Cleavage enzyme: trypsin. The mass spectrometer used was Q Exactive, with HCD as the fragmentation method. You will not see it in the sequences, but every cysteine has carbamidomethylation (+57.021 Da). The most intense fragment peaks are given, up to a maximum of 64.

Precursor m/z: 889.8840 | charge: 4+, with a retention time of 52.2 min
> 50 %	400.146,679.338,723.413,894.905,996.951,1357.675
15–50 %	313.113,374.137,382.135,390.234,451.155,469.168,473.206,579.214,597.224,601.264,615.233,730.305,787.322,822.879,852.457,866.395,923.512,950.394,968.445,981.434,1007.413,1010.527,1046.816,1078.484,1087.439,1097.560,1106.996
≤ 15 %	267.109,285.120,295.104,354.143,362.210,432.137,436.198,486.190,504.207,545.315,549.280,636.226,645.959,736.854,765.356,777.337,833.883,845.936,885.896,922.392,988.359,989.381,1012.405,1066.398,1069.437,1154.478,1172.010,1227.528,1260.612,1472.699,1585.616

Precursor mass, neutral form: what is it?
3555.507 Da [(m/z − 1.00728) × 4].

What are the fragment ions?
285.120: a4; 295.104: b4-H2O; 313.113: b4; 362.210: y7++; 374.137: int(PM[Oxidation]E); 382.135: b5-H2O; 390.234: y4; 400.146: b5; 469.168: b6-H2O; 473.206: int(PM[Oxidation]EV); 549.280: y11++; 597.224: b7-H2O; 601.264: int(PM[Oxidation]EVQ); 615.233: b7; 645.959: y19+++; 679.338: y13++; 723.413: y7; 730.305: int(PM[Oxidation]EVQE); 736.854: y14++; 822.879: y16++; 852.457: y8; 866.395: y17++; 885.896: y18-H2O++; 894.905: y18++; 968.445: y19++; 981.434: y28+++; 988.359: b10; 996.951: y20++; 1010.527: y10; 1069.437: b11-H2O; 1078.484: y21++; 1087.439: b11; 1097.560: y11; 1106.996: y22++; 1260.612: y12; 1357.675: y13; 1472.699: y14

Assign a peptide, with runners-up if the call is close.
[Gln->pyro-Glu]-QGSGSSQPM[Oxidation]EVQEGYGFGSGDDPYSSAEPHVSGVK [99%]

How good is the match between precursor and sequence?
The calculated m/z comes out at 889.8825, for an error of +1.7 ppm.

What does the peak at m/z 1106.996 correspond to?
It is y22++ at m/z 1106.996: the last 22 residues (GYGFGSGDDPYSSAEPHVSGVK), charge 2+.

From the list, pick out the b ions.
b4, b5, b7, b10 and b11.